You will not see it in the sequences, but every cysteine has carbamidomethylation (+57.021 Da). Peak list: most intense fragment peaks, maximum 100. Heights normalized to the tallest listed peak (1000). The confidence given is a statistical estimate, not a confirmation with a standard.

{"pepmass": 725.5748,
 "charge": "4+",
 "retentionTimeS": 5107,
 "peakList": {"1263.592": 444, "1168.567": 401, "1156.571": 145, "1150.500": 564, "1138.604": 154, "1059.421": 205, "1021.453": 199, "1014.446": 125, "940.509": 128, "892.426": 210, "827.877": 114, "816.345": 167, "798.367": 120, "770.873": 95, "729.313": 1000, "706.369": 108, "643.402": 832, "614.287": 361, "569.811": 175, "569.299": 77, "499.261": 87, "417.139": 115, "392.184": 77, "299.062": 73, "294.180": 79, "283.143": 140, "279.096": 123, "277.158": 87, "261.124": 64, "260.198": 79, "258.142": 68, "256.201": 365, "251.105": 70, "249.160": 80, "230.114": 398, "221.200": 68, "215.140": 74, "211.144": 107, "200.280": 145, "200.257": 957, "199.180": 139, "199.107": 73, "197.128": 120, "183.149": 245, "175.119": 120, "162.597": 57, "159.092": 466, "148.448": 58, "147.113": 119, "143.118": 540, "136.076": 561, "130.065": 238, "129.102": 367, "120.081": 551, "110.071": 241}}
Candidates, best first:
#1 IRDGGDDSQDWDYLLEEEETKEEK - fairly high, 90%
Monoisotopic mass: 2898.2679 Da
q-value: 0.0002
Species: Apis mellifera
Neutral mass: 2898.270 Da
Assigned peaks: 129.102 [y1-18], 136.076 [Imm-Y], 147.113 [y1], 159.092 [Imm-W], 258.142 [y2-18], 417.139 [internal-DWD], 499.261 [b5], 614.287 [b6], 729.313 [b7], 816.345 [b8], 827.877 [y13(2+)], 892.426 [y7], 1021.453 [y8], 1059.421 [b10], 1150.500 [y9], 1263.592 [y10]

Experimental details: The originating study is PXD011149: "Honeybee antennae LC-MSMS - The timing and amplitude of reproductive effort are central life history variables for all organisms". The sample was prepared from Apis mellifera. Digestion of the proteins employed trypsin. Instrument used: Q Exactive.